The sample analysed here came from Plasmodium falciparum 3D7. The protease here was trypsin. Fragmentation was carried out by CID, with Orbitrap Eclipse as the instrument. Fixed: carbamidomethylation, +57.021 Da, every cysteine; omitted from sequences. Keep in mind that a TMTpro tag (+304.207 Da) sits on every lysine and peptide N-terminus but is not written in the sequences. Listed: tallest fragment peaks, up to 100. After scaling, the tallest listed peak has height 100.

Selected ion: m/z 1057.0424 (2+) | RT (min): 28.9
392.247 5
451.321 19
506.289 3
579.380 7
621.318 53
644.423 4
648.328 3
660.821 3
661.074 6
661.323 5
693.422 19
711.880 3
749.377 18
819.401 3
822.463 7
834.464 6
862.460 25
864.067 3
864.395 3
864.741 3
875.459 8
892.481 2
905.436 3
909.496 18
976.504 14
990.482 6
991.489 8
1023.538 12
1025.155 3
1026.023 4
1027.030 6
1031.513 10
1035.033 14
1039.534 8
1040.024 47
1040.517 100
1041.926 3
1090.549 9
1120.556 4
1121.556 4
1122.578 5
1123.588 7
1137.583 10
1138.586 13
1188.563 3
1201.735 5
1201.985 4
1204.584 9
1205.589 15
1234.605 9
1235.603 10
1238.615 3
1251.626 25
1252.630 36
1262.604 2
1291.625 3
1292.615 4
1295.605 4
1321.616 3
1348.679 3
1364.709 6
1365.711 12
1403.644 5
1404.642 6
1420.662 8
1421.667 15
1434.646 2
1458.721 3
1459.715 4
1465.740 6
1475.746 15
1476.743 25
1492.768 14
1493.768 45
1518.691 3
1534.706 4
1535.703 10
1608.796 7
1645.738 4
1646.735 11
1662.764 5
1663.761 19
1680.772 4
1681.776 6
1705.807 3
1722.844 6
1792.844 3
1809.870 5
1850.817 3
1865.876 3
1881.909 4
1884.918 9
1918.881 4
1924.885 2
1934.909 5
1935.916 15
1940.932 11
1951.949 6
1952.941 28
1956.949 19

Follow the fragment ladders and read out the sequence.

Precursor m/z = 1057.0424, charge = 2+, neutral mass = 2112.070 Da.

From a start of water plus a proton (19.018), the y ions read from the C-terminal end:
y1 451.321: +432.303 = K(+304.21)
y2 579.380: +128.059 = Q
y3 693.422: +114.042 = N
y4 822.463: +129.041 = E
y5 909.496: +87.033 = S
y6 1023.538: +114.042 = N
y7 1137.583: +114.045 = N
y8 1251.626: +114.043 = N
y9 1364.709: +113.083 = L/I
y10 1492.768: +128.059 = Q
What is left from the last y ion to MH+: 620.31 = an open gap

b ladder (N-terminus first), start = proton (1.007):
b1 392.247: +391.240 = S with the terminal +304.21
b2 506.289: +114.042 = N
b3 621.318: +115.029 = D
b4 749.377: +128.059 = Q
b5 862.460: +113.083 = L/I
b6 976.504: +114.044 = N
b7 1090.549: +114.045 = N
b8 1204.584: +114.035 = N
b9 1291.625: +87.041 = S
b10 1420.662: +129.037 = E
b11 1534.706: +114.044 = N
b12 1662.764: +128.058 = Q
(MH+ - H2O) less the final b ion: 432.30 = K(+304.21)

The peptide matched here is SNDQINNNSENQK; its mass is calculated as 2112.069 Da. Note that the steps do not separate L from I.

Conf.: 99%
Fragment annotation:
392.247	b1
451.321	y1
506.289	b2
579.380	y2
621.318	b3
693.422	y3
749.377	b4
822.463	y4
834.464	a5
862.460	b5
909.496	y5
976.504	b6
1023.538	y6
1090.549	b7
1120.556	y7-17
1121.556	y7-17 13C
1137.583	y7
1138.586	y7 13C
1204.584	b8
1234.605	y8-17
1235.603	y8-17 13C
1251.626	y8
1252.630	y8 13C
1291.625	b9
1364.709	y9
1403.644	b10-17
1404.642	b10-17 13C
1420.662	b10
1475.746	y10-17
1476.743	y10-17 13C
1492.768	y10
1534.706	b11
1645.738	b12-17
1662.764	b12
Looks chimeric with: NNDNIDTNNNNNK/2 at m/z 1056.53, with b3 648.328, b5 875.459, b6 990.482, y7 1122.578